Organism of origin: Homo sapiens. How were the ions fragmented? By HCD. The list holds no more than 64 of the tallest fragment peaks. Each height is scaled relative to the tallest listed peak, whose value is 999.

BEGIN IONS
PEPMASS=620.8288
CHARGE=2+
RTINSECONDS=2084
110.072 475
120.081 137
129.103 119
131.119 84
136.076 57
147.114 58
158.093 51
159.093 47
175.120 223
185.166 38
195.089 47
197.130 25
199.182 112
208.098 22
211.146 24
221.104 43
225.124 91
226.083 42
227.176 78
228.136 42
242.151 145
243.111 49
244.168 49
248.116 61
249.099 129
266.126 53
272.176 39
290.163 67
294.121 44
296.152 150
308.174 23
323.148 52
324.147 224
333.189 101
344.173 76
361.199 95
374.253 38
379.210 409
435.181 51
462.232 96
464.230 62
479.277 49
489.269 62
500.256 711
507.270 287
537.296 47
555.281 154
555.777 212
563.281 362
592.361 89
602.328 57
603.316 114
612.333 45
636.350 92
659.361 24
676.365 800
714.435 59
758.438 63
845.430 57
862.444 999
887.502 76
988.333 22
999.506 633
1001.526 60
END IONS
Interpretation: IQHWLTESAR [99%]
Theoretical neutral mass: 1239.6360 Da | Explained intensity: 68% | Protein: DNA-directed RNA polymerase, mitochondrial (POLRMT, O00411) | Location: 1050-1059 | Protein's organism: Homo sapiens | Observed mass: 1239.643 Da
Peak labels: immonium H 110.072; y1-NH3 158.093; immonium W 159.093; y1 175.120; b2-NH3 225.124; b2 242.151; int. QH 266.126; int. HW-CO 296.152; int. HW 324.147; y3 333.189; b3-H2O 361.199; b3 379.210; y4 462.232; y8^2 500.256; y9-H2O^2 555.281; y9-NH3^2 555.777; y5 563.281; y6 676.365; y7 862.444; y8 999.506